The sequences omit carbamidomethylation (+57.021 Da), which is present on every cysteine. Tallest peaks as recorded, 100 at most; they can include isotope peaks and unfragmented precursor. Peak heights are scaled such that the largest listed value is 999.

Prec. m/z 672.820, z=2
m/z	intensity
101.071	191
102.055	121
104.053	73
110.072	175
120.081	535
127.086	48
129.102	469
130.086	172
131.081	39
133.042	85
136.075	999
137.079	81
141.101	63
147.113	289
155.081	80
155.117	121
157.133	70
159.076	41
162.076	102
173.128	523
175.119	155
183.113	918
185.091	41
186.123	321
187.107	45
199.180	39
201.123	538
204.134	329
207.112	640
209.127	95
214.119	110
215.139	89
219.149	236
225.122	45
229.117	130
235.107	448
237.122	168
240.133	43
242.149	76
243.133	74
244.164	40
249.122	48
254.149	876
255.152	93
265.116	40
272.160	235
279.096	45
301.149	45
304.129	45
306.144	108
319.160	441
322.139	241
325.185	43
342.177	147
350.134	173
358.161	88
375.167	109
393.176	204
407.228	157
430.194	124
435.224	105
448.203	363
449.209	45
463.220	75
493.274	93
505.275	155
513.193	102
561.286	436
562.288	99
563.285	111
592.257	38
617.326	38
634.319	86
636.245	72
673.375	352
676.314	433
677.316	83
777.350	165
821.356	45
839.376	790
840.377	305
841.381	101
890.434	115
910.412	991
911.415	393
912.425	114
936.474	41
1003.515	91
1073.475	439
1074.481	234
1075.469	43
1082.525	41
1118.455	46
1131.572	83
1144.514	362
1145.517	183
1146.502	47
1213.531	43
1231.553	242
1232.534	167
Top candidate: LSAYAYDIEDGK [0.99]
PTMs: none | Theoretical neutral mass: 1343.6245 Da | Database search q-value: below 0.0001 | Protein match: [F-actin]-monooxygenase MICAL3 (Mical3, Q8CJ19) | Position in protein: 800-811 | Order taken from the database: none
Ion assignments: immonium E = 102.055, y1-H2O = 129.102, y1-NH3 = 130.086, int SA-CO = 131.081, immonium Y = 136.075, immonium Y+i = 137.079, y1 = 147.113, int SA = 159.076, a2 = 173.128, b2-H2O = 183.113, y2-H2O = 186.123, y2-NH3 = 187.107, b2 = 201.123, y2 = 204.134, int AY-CO = 207.112, int IE-CO = 215.139, int IE-H2O = 225.122, int DI = 229.117, int AY = 235.107, int IE = 243.133, a3 = 244.164, b3-H2O = 254.149, b3-H2O+i = 255.152, b3 = 272.160, int YD = 279.096, y3-H2O = 301.149, int SAY-H2O = 304.129, int AYA = 306.144, y3 = 319.160, int SAY = 322.139, int AYD = 350.134, int DIE = 358.161, int SAYA = 393.176, a4 = 407.228, y4-H2O = 430.194, b4 = 435.224, y4 = 448.203, y4+i = 449.209, int AYDI = 463.220, int YAYD = 513.193, y5 = 561.286, y5+i = 562.288, y6 = 676.314, y6+i = 677.316, y7 = 839.376, y7+i = 840.377, y7+2i = 841.381, y8 = 910.412, y8+i = 911.415, y8+2i = 912.425, y9 = 1073.475, y9+i = 1074.481, y10 = 1144.514, y10+i = 1145.517, y11-H2O = 1213.531, y11 = 1231.553

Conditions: This sample is of Mus musculus origin. Recorded for this sample: material: whole brain lysate immunoprecipitate; treatment: anti-Gαo IP, GDP; dose: 100 µM nucleotide; extract: gel plug in-gel tryptic digest. The proteins had been digested by trypsin. Run on Q Exactive Plus.